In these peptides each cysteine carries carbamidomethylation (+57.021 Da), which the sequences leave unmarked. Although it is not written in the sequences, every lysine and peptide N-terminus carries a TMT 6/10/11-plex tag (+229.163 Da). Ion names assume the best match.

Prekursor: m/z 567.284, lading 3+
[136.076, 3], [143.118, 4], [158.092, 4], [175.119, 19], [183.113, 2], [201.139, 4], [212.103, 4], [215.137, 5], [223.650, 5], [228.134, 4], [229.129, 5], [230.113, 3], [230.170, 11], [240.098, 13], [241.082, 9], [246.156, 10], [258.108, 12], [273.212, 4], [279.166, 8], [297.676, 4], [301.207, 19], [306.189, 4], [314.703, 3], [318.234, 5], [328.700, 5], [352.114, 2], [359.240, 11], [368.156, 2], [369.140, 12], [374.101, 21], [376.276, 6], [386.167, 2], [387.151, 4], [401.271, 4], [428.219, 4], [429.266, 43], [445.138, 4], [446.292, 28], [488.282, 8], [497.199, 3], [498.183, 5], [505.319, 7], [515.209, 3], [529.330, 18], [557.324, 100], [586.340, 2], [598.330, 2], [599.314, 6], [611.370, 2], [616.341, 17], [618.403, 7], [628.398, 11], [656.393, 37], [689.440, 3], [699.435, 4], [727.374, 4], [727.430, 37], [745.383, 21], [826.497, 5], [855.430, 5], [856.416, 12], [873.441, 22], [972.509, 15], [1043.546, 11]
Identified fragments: 175.119 y1 +R, 586.340 b3 +IQD, 158.092 y1-NH3, 136.076 Y immonium, 230.170 cleaved tag
Peptide candidates:
1) IQDSSYEASSEVR, 0.50
2) something else, 0.50
Precursor neutral mass: 1698.830 Da
Probably mixed in: AQQVAVQEQEIAR, 3+, precursor 566.98. Ions: 246.156 y2, 359.240 y3, 429.266 b2, 488.282 y4, 557.324 b3, 616.341 y5, 656.393 b4, 727.430 b5, 745.383 y6, 826.497 b6, 873.441 y7, 972.509 y8, 1043.546 y9

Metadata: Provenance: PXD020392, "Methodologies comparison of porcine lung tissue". This sample is of Sus scrofa domesticus origin. The sample: material: lung tissue; tmt mix: control and hydrogen sulfide inhalation lung samples; fraction: fraction 4. The proteins had been digested by trypsin. Run on Orbitrap Fusion Lumos, fragmented with HCD.